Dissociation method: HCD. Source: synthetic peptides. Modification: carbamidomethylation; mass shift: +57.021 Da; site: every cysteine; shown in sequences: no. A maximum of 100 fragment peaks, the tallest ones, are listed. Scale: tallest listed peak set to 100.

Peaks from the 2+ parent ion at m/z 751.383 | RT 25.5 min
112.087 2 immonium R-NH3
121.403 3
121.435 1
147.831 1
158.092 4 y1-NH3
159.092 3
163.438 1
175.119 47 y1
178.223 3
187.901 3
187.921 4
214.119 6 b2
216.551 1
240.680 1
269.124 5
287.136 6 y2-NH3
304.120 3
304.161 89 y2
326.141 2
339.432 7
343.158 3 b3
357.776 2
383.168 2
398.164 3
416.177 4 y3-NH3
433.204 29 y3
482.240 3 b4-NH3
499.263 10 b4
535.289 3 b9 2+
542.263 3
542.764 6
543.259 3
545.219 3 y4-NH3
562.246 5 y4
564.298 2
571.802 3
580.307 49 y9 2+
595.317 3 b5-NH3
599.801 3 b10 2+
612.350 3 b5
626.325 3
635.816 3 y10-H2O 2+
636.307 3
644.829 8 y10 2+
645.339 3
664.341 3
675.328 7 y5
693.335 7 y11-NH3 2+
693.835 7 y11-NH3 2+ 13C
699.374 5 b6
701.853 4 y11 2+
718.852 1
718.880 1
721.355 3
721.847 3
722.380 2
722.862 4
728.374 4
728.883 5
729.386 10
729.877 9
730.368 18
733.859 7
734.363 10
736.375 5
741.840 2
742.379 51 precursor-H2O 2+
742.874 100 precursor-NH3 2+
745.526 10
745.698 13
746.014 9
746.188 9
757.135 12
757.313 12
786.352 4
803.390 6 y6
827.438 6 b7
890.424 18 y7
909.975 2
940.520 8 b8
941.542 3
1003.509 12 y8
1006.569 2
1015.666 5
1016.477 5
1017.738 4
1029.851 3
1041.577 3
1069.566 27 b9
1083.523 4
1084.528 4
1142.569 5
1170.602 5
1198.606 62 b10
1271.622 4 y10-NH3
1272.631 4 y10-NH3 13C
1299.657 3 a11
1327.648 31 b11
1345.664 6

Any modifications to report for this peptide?
Nope.

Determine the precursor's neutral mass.
From (m/z − 1.00728) × 2 we get 1500.751 Da.

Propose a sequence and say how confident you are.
{"VNERLSQLEEER": 0.99}

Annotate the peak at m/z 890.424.
m/z 890.424: y7, the last 7 residues (SQLEEER), charge 1+.